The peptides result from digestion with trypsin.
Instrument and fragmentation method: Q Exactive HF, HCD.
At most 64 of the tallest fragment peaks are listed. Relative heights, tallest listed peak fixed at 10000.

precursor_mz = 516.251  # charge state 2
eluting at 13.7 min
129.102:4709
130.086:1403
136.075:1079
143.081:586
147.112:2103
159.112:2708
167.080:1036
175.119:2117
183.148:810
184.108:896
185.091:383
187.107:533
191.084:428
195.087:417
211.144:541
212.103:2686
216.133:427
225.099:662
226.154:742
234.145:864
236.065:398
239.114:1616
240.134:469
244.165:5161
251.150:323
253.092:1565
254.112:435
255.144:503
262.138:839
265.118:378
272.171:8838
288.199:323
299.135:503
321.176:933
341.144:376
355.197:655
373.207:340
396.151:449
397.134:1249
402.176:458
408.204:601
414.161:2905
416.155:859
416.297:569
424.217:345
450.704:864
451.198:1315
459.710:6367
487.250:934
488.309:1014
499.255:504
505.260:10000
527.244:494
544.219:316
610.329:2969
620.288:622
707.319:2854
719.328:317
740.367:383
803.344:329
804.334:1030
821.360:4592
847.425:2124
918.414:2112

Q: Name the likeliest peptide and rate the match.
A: {"IPNSDPSSSK": "99%"}

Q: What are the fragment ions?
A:
147.112,y1
234.145,y2
321.176,y3
408.204,y4
505.260,y5
620.288,y6
707.319,y7
821.360,y8
918.414,y9
459.710,y9(2+)
211.144,b2
527.244,b5
129.102,y1-18
130.086,y1-17
216.133,y2-18
487.250,y5-18
803.344,y8-18
804.334,y8-17
402.176,y8-18(2+)
450.704,y9-18(2+)
451.198,y9-17(2+)
183.148,a2
167.080,internal PS-18
184.108,internal PN-28
185.091,internal PS
212.103,internal PN
299.135,internal PNS
414.161,internal PNSD

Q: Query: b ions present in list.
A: b2 and b5.

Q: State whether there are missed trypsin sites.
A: The peptide contains none.

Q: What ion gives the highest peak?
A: m/z 505.260 represents y5, namely the last 5 residues (PSSSK), charge 1+.

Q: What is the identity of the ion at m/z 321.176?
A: m/z 321.176 is labelled y3, which refers to the last 3 residues (SSK), charge 1+.